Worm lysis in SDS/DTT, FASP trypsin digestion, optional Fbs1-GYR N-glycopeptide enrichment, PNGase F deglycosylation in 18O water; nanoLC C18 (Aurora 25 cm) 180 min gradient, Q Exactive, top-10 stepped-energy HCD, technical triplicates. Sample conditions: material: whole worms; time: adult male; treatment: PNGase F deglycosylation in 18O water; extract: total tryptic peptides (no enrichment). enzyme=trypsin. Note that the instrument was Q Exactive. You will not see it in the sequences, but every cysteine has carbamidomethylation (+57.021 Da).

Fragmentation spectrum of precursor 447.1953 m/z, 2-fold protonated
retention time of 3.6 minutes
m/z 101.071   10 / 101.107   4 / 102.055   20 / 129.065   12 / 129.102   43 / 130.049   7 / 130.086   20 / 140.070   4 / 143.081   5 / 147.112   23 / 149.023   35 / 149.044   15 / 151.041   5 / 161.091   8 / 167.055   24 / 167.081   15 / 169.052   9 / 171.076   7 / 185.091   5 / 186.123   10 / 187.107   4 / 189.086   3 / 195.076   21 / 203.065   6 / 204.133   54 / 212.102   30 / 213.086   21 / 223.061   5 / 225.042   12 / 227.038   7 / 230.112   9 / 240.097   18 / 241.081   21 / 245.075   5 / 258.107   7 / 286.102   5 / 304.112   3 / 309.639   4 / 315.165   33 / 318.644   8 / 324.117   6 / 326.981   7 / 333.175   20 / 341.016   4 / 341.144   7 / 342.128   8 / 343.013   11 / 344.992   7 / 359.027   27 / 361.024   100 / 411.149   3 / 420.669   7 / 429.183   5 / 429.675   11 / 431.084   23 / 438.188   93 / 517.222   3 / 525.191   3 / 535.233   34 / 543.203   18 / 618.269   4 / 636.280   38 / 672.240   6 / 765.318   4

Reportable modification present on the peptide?
No modification to report.

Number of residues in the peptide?
The peptide is 8 residues long.

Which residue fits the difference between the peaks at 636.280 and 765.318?
The two peaks differ by 129.038; this matches glutamate (E), residue mass 129.043.

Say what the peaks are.
a1 101.071
imm K 101.107
imm E 102.055
y1-H2O 129.102
y1-NH3 130.086
y1 147.112
int TS-CO 161.091
int TS-H2O 171.076
y2-H2O 186.123
y2-NH3 187.107
int TS 189.086
int SD 203.065
y2 204.133
a2 230.112
b2-H2O 240.097
b2-NH3 241.081
int DE 245.075
b2 258.107
int TSD-H2O 286.102
int TSD 304.112
y6-H2O²⁺ 309.639
y3-H2O 315.165
y6²⁺ 318.644
y3 333.175
b3-H2O 341.144
b3-NH3 342.128
prec-H2O²⁺ 438.188
y5-H2O 517.222
y5 535.233
b5-H2O 543.203
y6-H2O 618.269
y6 636.280
b6-H2O 672.240
y7 765.318

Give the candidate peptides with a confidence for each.
QETSDEGK (0.99)

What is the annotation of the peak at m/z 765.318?
The ion at m/z 765.318 is y7, corresponding to the last 7 residues (ETSDEGK), charge 1+.